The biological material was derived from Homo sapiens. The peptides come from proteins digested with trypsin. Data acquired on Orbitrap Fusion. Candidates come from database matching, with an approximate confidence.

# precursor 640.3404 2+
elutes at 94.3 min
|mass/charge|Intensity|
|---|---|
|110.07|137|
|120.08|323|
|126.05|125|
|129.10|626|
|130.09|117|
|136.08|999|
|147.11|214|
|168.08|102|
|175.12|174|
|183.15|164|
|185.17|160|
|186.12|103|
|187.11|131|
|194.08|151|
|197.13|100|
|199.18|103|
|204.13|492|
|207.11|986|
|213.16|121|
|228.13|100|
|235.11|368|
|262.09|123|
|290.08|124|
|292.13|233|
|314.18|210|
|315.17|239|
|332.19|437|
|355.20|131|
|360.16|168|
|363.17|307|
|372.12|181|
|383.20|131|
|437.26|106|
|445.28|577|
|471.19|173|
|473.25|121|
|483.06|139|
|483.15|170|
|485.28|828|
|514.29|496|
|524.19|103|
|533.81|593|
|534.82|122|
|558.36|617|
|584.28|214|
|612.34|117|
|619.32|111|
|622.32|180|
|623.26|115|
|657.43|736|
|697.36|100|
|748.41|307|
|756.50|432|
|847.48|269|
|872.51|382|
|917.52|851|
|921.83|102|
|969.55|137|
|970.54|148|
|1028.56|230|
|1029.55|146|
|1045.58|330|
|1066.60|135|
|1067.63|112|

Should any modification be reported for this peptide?
Yes, the peptide carries carboxymethylation on C4.

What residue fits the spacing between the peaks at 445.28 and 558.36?
Measured gap 113.08 versus residue mass 113.08: a match to leucine or isoleucine (L/I).

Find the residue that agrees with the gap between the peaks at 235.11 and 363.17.
Between the peaks lies a gap of 128.06, matching glutamine (Q), for which the residue mass is 128.06.

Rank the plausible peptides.
AYQC[+58.0055]VVLLQGK (confidence 99%)

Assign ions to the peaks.
129.10 [y1-H2O], 130.09 [y1-NH3], 136.08 [immonium Y], 147.11 [y1], 185.17 [int. VL-CO], 186.12 [y2-H2O], 187.11 [y2-NH3], 204.13 [y2], 207.11 [a2], 213.16 [int. VL], 235.11 [b2], 262.09 [int. QC[+58.0055]-CO], 290.08 [int. QC[+58.0055]], 292.13 [int. YQ], 314.18 [y3-H2O], 315.17 [y3-NH3], 332.19 [y3], 360.16 [int. C[+58.0055]VV], 363.17 [b3], 445.28 [y4], 473.25 [int. C[+58.0055]VVL], 558.36 [y5], 657.43 [y6], 756.50 [y7], 917.52 [y8], 1028.56 [y9-NH3], 1045.58 [y9]

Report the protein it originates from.
Arginine--tRNA ligase, cytoplasmic (RARS1, P54136), residues 290 to 300.